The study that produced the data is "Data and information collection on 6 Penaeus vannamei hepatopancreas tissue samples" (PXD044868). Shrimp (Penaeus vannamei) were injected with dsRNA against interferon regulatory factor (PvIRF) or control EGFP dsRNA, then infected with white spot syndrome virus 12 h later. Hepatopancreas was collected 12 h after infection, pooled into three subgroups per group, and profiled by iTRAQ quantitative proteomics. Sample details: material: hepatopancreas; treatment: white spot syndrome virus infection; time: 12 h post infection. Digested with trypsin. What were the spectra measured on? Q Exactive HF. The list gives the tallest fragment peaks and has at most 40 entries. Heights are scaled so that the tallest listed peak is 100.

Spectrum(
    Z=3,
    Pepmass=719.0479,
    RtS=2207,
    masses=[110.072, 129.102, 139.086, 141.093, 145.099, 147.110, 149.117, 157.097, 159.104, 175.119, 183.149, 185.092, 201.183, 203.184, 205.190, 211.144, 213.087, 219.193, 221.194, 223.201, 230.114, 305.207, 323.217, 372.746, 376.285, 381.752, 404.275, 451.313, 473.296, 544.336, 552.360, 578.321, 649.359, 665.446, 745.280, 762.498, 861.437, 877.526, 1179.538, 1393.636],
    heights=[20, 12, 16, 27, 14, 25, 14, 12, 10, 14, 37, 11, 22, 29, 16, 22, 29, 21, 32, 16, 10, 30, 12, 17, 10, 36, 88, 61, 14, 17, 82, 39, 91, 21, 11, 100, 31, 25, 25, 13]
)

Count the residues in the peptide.
It has 14 residues.

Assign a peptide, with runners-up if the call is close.
[iTRAQ8plex]-LC[Carbamidomethyl]APDC[Carbamidomethyl]TGVDPLTK[iTRAQ8plex] [very strong]

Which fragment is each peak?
{"129.102": "int(GV-CO)", "157.097": "int(GV)", "183.149": "int(PL-CO)", "185.092": "int(PD-CO)", "211.144": "int(PL)", "213.087": "int(PD)", "372.746": "y4-H2O++", "381.752": "y4++", "451.313": "y1", "552.360": "y2", "578.321": "b2", "649.359": "b3", "665.446": "y3", "762.498": "y4", "861.437": "b5", "877.526": "y5", "1179.538": "b8", "1393.636": "b10"}

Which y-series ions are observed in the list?
y1, y2, y3, y4 and y5.

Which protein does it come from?
Peritrophin-44-like protein (C7M84_008579, A0A3R7MCS0), residues 22 to 35.